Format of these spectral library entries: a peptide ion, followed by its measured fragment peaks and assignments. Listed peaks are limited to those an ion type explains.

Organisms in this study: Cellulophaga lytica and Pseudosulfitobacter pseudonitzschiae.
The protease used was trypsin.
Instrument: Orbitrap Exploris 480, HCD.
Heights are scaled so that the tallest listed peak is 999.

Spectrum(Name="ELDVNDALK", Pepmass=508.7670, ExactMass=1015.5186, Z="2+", Mz=np.array([887.480, 774.399, 757.375, 756.389, 668.286, 659.372, 571.272, 560.304, 543.278, 542.294, 446.261, 444.173, 439.219, 414.197, 400.181, 358.160, 340.150, 331.234, 329.146, 301.114, 260.197, 243.134, 242.187, 230.076, 229.119, 225.123, 215.139, 215.102, 201.123, 187.108, 147.113, 130.086, 129.102, 102.055]), intensity=np.array([61, 999, 62, 35, 43, 418, 47, 893, 97, 19, 191, 73, 38, 52, 35, 19, 222, 138, 37, 167, 135, 52, 18, 63, 34, 249, 576, 52, 34, 207, 203, 85, 124, 82]), annotation=["y8", "y7", "y7-NH3", "y7-H2O", "b6-H2O", "y6", "b5", "y5", "y5-NH3", "y5-H2O", "y4", "internal-DVND", "b4-H2O", "internal-NDAL", "internal-VNDA", "b3", "b3-H2O", "y3", "internal-DVN", "internal-NDA", "y2", "b2", "y2-H2O", "internal-ND", "internal-LD", "b2-H2O", "a2", "internal-DV", "internal-LD-CO", "internal-DV-CO", "y1", "y1-NH3", "y1-H2O", "a1"])
ID confidence: 99%

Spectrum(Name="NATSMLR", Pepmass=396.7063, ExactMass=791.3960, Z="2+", Mz=np.array([607.324, 506.277, 419.243, 288.204, 186.088, 175.119, 158.093, 104.053]), intensity=np.array([999, 508, 166, 139, 166, 399, 487, 85]), annotation=["y5", "y4", "y3", "y2", "b2", "y1", "a2", "immonium M"])
ID confidence: 98%

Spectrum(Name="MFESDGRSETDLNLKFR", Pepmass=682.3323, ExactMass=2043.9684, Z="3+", Mz=np.array([1255.486, 1006.568, 957.472, 948.966, 948.470, 905.526, 883.940, 875.431, 874.935, 819.417, 810.908, 790.495, 775.900, 718.387, 676.665, 676.333, 638.651, 628.248, 563.367, 450.283, 408.159, 395.751, 322.185, 279.116, 277.119, 251.122, 249.124, 175.119, 120.081, 104.053]), intensity=np.array([52, 34, 638, 72, 42, 27, 999, 201, 151, 461, 64, 97, 85, 241, 34, 24, 80, 20, 52, 64, 45, 60, 29, 180, 43, 640, 26, 51, 100, 302]), annotation=["b11", "y8", "y16^2", "y16-NH3^2", "y16-H2O^2", "y7", "y15^2", "y15-NH3^2", "y15-H2O^2", "y14^2", "y14-NH3^2", "y6", "y13^2", "y12^2", "precursor-H2O^3 isotope", "precursor-H2O^3", "y16^3", "b11^2", "y4", "y3", "b3", "y6^2", "y2", "b2", "internal-FE", "a2", "internal-FE-CO", "y1", "immonium F", "immonium M"])
ID confidence: 99%

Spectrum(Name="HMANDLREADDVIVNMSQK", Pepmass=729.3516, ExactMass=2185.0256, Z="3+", Mz=np.array([1367.592, 1033.534, 1024.996, 1016.476, 959.471, 956.439, 950.964, 950.460, 918.512, 912.922, 847.405, 819.437, 809.418, 800.905, 790.382, 740.848, 723.678, 723.345, 706.356, 684.305, 634.770, 607.287, 577.255, 569.215, 493.245, 362.205, 340.144, 322.133, 275.172, 269.107, 258.145, 257.161, 241.112, 216.098, 214.119, 213.160, 147.113, 130.086, 129.102, 110.071, 104.053, 101.071]), intensity=np.array([51, 119, 635, 95, 853, 65, 96, 49, 112, 70, 300, 133, 734, 83, 260, 458, 337, 137, 229, 698, 524, 224, 152, 557, 98, 259, 75, 72, 95, 656, 139, 106, 188, 57, 42, 44, 247, 121, 258, 999, 96, 73]), annotation=["b12", "y9", "y18^2", "y18-NH3^2", "y17^2", "b17^2", "y17-NH3^2", "y17-H2O^2", "y8", "b16^2", "b15^2", "y7", "y14^2", "y14-NH3^2", "b14^2", "b13^2", "precursor-NH3^3", "precursor-H2O^3", "y6", "b12^2", "b11^2", "y5", "b10^2", "b5", "y4", "y3", "b3", "b3-H2O", "y2", "b2", "y2-NH3", "y2-H2O", "a2", "internal-SQ", "internal-VN", "internal-VI", "y1", "y1-NH3", "y1-H2O", "immonium H", "immonium M", "immonium Q"])
ID confidence: 99%

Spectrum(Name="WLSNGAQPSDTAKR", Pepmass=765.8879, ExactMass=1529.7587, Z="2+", Mz=np.array([1344.691, 1231.603, 1214.582, 1144.570, 1030.529, 973.511, 902.469, 885.440, 884.456, 774.411, 756.883, 756.402, 740.338, 739.357, 677.363, 672.845, 664.330, 629.307, 616.306, 612.280, 607.793, 607.299, 572.789, 558.269, 541.242, 515.769, 484.222, 475.299, 443.223, 387.203, 330.140, 300.171, 272.175, 259.104, 243.109, 175.119, 159.092]), intensity=np.array([41, 569, 87, 152, 209, 103, 238, 67, 22, 999, 89, 18, 51, 25, 45, 104, 34, 56, 302, 39, 63, 32, 56, 21, 45, 27, 22, 128, 40, 62, 38, 164, 407, 29, 20, 91, 108]), annotation=["y13", "y12", "y12-NH3", "y11", "y10", "y9", "y8", "y8-NH3", "y8-H2O", "y7", "precursor-H2O^2", "y7-H2O", "b7-NH3", "b7-H2O", "y6", "y13^2", "y13-NH3^2", "b6", "y12^2", "b6-NH3", "y12-NH3^2", "y12-H2O^2", "y11^2", "b5", "b5-NH3", "y10^2", "b4-NH3", "y4", "y8-NH3^2", "b3", "internal-SNGA", "b2", "a2", "internal-SNG", "internal-NGA", "y1", "immonium W"])
ID confidence: 99%

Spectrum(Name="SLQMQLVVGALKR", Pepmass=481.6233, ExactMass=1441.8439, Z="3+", Mz=np.array([1114.680, 983.634, 966.607, 855.580, 742.494, 701.365, 643.426, 621.873, 613.362, 588.284, 557.841, 544.357, 527.329, 501.250, 492.321, 487.333, 483.811, 472.258, 428.293, 416.299, 388.165, 373.190, 371.751, 341.218, 329.183, 322.216, 303.214, 272.681, 260.106, 242.151, 232.112, 214.156, 213.161, 201.124, 185.166, 175.119, 173.129, 104.053, 101.071]), intensity=np.array([23, 148, 35, 314, 392, 41, 701, 153, 432, 33, 199, 556, 23, 38, 77, 52, 194, 41, 100, 51, 72, 83, 59, 25, 78, 122, 24, 62, 186, 55, 53, 24, 26, 207, 21, 96, 999, 43, 260]), annotation=["y10", "y9", "y9-NH3", "y8", "y7", "b6", "y6", "y11^2", "y11-NH3^2", "b5", "y10^2", "y5", "y5-NH3", "internal-LQMQ", "y9^2", "y4", "y9-NH3^2", "internal-MQLV", "y8^2", "y3", "internal-QMQ", "internal-LQM", "y7^2", "internal-QLV", "b3", "y6^2", "y2", "y5^2", "internal-QM", "internal-LQ", "internal-QM-CO", "internal-LQ-CO", "internal-LV", "b2", "internal-LV-CO", "y1", "a2", "immonium M", "immonium Q"])
ID confidence: 99%